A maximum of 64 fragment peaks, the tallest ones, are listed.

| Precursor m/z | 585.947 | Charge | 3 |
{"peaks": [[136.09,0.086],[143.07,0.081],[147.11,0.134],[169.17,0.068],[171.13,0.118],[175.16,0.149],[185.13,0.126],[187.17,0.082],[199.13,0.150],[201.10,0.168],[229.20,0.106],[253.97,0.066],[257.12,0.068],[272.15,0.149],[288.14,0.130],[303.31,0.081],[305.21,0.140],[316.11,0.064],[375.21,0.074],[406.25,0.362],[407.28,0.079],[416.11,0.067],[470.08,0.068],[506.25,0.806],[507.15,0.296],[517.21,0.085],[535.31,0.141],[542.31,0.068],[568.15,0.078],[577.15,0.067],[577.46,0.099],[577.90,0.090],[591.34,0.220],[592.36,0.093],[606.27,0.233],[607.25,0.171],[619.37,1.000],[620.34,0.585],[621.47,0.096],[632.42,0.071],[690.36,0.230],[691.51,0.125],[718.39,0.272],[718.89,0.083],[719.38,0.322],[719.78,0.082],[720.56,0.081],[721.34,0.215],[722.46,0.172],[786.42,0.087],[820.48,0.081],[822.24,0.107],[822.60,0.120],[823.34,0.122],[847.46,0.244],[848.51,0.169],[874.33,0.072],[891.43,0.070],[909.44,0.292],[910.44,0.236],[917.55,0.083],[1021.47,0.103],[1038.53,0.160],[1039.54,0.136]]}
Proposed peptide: RYGEIVESTDAETGTK
Reliability: 0.99
PTMs: none
Cleavages seen: 12 of 15
Protein: Uncharacterized protein (AB1Y20_006771, A0AB34J1B5)
Position in protein: 504-519
Taxon: Prymnesium parvum
Measured neutral mass: 1754.819 Da
Peak labels:
| m/z | ion |
|---|---|
| 147.11 | y1 |
| 305.21 | y3 |
| 406.25 | y4 |
| 535.31 | y5 |
| 606.27 | y6 |
| 721.34 | y7 |
| 909.44 | y9 |
| 1038.53 | y10 |
| 690.36 | y13++ |
| 718.89 | y14++ |
| 506.25 | b4 |
| 619.37 | b5 |
| 718.39 | b6 |
| 847.46 | b7 |
| 288.14 | y3-NH3 |
| 891.43 | y9-H2O |
| 1021.47 | y10-NH3 |
| 591.34 | a5 |
| 136.09 | imm(Y) |
| 407.28 | y4 isotope |
| 507.15 | b4 isotope |
| 848.51 | b7 isotope |

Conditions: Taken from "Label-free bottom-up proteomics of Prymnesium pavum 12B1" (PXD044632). The sample originates from Prymnesium parvum. Sample conditions: strain: 12B1; material: lyophilized cell pellet; extract: tryptic peptides (urea/SDS lysate). The enzyme used for digestion was trypsin. Acquired on Orbitrap Fusion with HCD. Low-resolution MS/MS; allow 0.5 m/z on fragment masses.